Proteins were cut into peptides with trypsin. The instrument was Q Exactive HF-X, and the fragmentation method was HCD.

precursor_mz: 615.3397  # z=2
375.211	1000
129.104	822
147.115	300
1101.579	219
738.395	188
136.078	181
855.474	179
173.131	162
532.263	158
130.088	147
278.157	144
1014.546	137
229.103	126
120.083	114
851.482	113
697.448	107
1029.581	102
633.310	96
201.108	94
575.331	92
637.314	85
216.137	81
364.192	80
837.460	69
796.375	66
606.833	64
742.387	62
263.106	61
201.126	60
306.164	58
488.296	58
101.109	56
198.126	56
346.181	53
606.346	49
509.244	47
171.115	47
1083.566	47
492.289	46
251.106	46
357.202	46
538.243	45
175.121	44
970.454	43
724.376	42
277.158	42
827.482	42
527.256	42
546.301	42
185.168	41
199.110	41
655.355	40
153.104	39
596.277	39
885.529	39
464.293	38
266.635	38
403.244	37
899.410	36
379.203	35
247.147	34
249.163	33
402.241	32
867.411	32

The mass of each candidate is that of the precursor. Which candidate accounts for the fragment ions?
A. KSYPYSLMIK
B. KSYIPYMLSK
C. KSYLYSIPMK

Answer: C (KSYLYSIPMK). b and y ions with a match: 8 for A, 9 for B and 16 for C.

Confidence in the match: high
What each peak is: 101.109 a1, 129.104 y1-H2O, 130.088 y1-NH3, 136.078 imm. Y, 147.115 y1, 173.131 int(SI-CO), 198.126 b2-H2O, 199.110 b2-NH3, 201.108 int(PM-CO), 201.126 int(SI), 216.137 b2, 229.103 int(PM), 249.163 int(YL-CO), 251.106 int(SY), 277.158 int(YL), 278.157 y2, 346.181 int(SYL-H2O), 357.202 y3-H2O, 364.192 int(SYL), 375.211 y3, 379.203 b3, 464.293 a4, 488.296 y4, 492.289 b4, 527.256 int(SYLY), 575.331 y5, 606.833 precursor-NH3 2+, 655.355 b5, 724.376 b6-H2O, 738.395 y6, 742.387 b6, 827.482 a7, 837.460 b7-H2O, 851.482 y7, 855.474 b7, 1014.546 y8, 1083.566 b9, 1101.579 y9